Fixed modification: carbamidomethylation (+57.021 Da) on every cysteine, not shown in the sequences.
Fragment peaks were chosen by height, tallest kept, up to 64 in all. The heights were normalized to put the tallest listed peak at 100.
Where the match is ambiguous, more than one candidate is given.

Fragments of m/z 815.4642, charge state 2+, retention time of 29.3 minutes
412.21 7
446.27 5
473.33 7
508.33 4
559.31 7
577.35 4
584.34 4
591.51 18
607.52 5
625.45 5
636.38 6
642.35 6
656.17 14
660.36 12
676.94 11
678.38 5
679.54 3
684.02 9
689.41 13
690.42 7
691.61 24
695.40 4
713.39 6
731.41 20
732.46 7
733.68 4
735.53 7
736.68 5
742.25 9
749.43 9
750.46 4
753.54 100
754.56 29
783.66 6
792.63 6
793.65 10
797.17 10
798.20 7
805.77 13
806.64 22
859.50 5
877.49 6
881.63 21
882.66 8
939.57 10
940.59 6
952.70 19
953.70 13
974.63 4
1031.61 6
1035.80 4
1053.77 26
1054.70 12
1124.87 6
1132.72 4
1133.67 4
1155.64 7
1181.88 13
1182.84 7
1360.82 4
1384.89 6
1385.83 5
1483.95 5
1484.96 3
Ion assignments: 446.27 (y4), 753.54 (y7), 881.63 (y8), 952.70 (y9), 1053.77 (y10), 1124.87 (y11), 1181.88 (y12), 591.51 (y12++), 656.17 (y13++), 691.61 (y14++), 742.25 (y15++), 577.35 (b6), 678.38 (b7), 749.43 (b8), 877.49 (b9), 974.63 (b10), 1384.89 (b14), 1483.95 (b15), 735.53 (y7-H2O), 1035.80 (y10-H2O), 660.36 (b7-H2O), 731.41 (b8-H2O), 859.50 (b9-H2O), 806.64 (prec-H2O++), 732.46 (b8-H2O iso1), 750.46 (b8 iso1), 754.56 (y7 iso1), 882.66 (y8 iso1), 953.70 (y9 iso1), 1054.70 (y10 iso1), 1182.84 (y12 iso1), 1385.83 (b14 iso1), 1484.96 (b15 iso1)
Candidate peptides:
- FTAEGATAKPPLSLVK (firm, 99%)
Molecular formula: C75H124N18O22
Calculated monoisotopic mass: 1628.9138 Da
Precursor mass error: +0.1 ppm
Cleavages seen: 13 of 15
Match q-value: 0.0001
Protein match: Uncharacterized protein (Tb06.4M18.330, Q584U8)
Residues: 148-163
Protein's organism: Trypanosoma brucei

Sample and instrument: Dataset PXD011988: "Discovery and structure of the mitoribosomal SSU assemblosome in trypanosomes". Organism: Trypanosoma brucei brucei TREU927. Recorded for this sample: strain: TREU927; material: affinity-purified mitoribosomal small subunit assembly intermediate. Enzyme: trypsin. Instrument used: LTQ Orbitrap Elite. Fragments were measured at unit resolution, so match them within 0.5 m/z.